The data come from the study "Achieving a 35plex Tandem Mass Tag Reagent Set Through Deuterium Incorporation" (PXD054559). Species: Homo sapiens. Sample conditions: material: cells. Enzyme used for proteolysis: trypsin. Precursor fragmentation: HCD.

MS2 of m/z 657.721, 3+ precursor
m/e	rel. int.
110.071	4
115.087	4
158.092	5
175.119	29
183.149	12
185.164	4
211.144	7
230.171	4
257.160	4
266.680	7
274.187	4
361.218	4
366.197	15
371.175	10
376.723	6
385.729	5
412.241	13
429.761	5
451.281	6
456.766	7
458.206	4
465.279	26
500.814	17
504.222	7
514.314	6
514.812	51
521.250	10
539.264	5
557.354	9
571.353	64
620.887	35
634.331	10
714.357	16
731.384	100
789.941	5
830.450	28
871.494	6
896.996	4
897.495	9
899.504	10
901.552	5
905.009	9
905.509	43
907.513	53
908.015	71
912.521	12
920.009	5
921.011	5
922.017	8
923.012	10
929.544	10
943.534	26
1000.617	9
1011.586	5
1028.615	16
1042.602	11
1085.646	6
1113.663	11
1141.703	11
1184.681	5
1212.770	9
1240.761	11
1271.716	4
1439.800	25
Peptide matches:
1. [TMTpro]-ARPASAAVLVPLC[Carbamidomethyl]SVR [99%]
Mods: a TMTpro tag on the N-terminus and carbamidomethylation on C13 | Monoisotopic mass: 1970.1420 Da | Intensity explained: 66% | Cleavages seen: 13 of 15 | Measured neutral mass: 1970.141 Da
Ion assignments: 731.384 = y6 | 571.353 = b9++ | 514.812 = b8++ | 620.887 = b10++ | 175.119 = y1 | 830.450 = y7 | 943.534 = y8 | 465.279 = b7++ | 1439.800 = y14 | 714.357 = y6-NH3 | 1028.615 = b8 | 366.197 = y6++ | 912.521 = b7-NH3 | 183.149 = internal-PL-CO | 1042.602 = y9 | 1240.761 = b10 | 1141.703 = b9 | 929.544 = b7 | 521.250 = y4 | 371.175 = internal-PLC[Carbamidomethyl] | 634.331 = y5 | 1212.770 = a10 | 1000.617 = a8 | 211.144 = internal-PL | 456.766 = b7-NH3++ | 504.222 = y4-NH3 | 266.680 = b2++ | 1184.681 = y11 | 789.941 = y15-NH3++ | 385.729 = b5-NH3++ | 158.092 = y1-NH3 | 901.552 = a7 | 1011.586 = b8-NH3 | 429.761 = b6++ | 257.160 = y2-NH3 | 1271.716 = y12 | 361.218 = y3 | 458.206 = internal-PLC[Carbamidomethyl]S | 274.187 = y2